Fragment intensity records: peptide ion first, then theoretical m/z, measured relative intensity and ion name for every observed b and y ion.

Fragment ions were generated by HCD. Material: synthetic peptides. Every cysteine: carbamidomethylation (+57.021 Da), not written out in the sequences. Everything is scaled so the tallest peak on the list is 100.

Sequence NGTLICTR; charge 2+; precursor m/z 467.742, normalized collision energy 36
172.072 16 b2
175.119 22 y1
273.119 9 b3
275.144 2 y4^2
276.167 11 y2
331.686 1 y5^2
436.197 67 y3
549.281 100 y4
662.365 68 y5
763.413 18 y6
820.435 12 y7

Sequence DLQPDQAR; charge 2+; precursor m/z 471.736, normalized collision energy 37
175.119 14 y1
229.118 17 b2
246.156 6 y2
293.651 3 y5^2
374.215 41 y3
489.242 10 y4
586.294 100 y5
697.315 10 b6
714.353 8 y6

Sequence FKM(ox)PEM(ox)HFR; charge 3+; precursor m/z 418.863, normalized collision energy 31
175.119 44 y1
230.127 22 y3^2
276.171 44 b2
303.644 12 y4^2
322.187 66 y2
325.154 5 b5^2
368.166 5 y5^2
416.692 100 y6^2
423.206 14 b3
459.246 66 y3
490.210 13 y7^2
554.257 9 y8^2
606.282 28 y4
649.301 5 b5
735.324 23 y5
832.377 45 y6